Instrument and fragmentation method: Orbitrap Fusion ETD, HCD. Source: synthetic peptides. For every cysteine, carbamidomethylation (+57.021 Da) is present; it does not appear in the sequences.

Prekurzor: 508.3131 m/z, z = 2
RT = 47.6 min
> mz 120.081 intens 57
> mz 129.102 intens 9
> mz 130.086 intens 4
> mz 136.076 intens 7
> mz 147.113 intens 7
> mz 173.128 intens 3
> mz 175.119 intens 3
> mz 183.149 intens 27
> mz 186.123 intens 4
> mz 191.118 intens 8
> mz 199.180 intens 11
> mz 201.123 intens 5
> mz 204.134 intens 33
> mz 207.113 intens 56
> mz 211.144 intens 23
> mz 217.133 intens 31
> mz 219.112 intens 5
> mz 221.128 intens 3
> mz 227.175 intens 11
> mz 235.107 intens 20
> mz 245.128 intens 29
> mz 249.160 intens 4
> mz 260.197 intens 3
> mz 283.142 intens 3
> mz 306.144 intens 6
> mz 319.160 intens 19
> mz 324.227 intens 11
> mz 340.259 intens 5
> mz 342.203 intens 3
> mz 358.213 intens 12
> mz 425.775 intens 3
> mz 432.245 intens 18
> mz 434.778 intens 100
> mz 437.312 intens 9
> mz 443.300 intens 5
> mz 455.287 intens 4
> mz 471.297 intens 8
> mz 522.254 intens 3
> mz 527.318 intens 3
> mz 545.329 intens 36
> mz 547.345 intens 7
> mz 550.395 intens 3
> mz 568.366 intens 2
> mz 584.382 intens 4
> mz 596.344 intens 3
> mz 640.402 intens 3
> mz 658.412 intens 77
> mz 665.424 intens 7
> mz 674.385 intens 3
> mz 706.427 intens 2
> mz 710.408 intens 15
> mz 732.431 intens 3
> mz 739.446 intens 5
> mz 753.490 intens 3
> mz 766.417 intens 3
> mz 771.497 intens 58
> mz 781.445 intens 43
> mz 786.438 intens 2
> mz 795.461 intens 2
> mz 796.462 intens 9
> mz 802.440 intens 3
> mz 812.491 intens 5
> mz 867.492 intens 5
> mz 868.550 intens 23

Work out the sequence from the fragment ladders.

For precursor m/z 508.3131 and charge 2+: neutral mass 1014.612 Da.

y series | from C-terminus | start H2O + H+ (19.018):
y1 147.113: +128.095 = K
y2 204.134: +57.021 = G
y3 319.160: +115.026 = D
y4 432.245: +113.085 = L/I
y5 545.329: +113.084 = L/I
y6 658.412: +113.083 = L/I
y7 771.497: +113.085 = L/I
y8 868.550: +97.053 = P
The last y ion falls 147.07 short of MH+, which corresponds to F

Here is the b series, read from the N-terminus and starting from a proton (1.007):
b2 245.128: +244.121 = a gap that could be F + P, or L/I + M
b3 358.213: +113.085 = L/I
b4 471.297: +113.084 = L/I
b5 584.382: +113.085 = L/I
b7 812.491: +228.109 = a gap that could be D + L/I, or E + V, or M + P
From: last b ion; to: whole peptide (MH+ - H2O); difference: 185.12 = a gap that could be G + K

The sequence assigned to this spectrum is FPIILIDGK, and its computed mass is 1014.611 Da. These steps cannot tell L from I.

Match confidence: 0.99
Ions assigned:
  120.081 F immonium
  129.102 y1-H2O
  130.086 y1-NH3
  147.113 y1
  183.149 internal PI-CO
  186.123 y2-H2O
  199.180 internal II-CO
  204.134 y2
  211.144 internal PI
  217.133 a2
  227.175 internal II
  245.128 b2
  319.160 y3
  324.227 internal PII
  340.259 internal IIL
  342.203 internal LID
  358.213 b3
  425.775 y8-H2O^2
  432.245 y4
  434.778 y8^2
  437.312 internal PIIL
  443.300 a4
  455.287 internal ILID
  471.297 b4
  527.318 y5-H2O
  545.329 y5
  550.395 internal PIILI
  584.382 b5
  640.402 y6-H2O
  658.412 y6
  665.424 internal PIILID
  753.490 y7-H2O
  771.497 y7
  812.491 b7
  868.550 y8